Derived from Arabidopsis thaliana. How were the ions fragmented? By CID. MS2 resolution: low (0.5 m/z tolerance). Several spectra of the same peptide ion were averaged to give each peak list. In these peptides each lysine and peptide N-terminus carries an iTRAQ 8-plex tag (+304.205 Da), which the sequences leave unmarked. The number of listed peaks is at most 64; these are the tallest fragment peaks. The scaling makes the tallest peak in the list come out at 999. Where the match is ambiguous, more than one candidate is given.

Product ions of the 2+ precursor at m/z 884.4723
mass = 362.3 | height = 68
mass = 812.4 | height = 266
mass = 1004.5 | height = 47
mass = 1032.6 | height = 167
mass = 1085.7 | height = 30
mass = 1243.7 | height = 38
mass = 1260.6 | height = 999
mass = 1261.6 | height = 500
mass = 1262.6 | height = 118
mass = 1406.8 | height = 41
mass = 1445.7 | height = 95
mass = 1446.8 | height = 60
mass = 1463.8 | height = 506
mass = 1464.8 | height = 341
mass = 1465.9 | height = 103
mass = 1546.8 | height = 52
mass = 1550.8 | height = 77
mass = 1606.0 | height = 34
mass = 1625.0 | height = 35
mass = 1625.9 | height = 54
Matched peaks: y_7 1085.7 | y_10 +FSS 1406.8 | b_1 +G 362.3 | b_5 812.4 | b_7 +GY 1032.6 | b_9 +ID 1260.6 | b_9-17 1243.7 | a_7 1004.5 | b_9+i 1261.6
Top candidate: GFSSEGYIDGK (99%)
Molecular formula: C65[13C]14H122N18[15N]2O25 | Protein: 3-oxoacyl-[acyl-carrier-protein] synthase I, chloroplastic (KAS1, P52410) | Protein's organism: Arabidopsis thaliana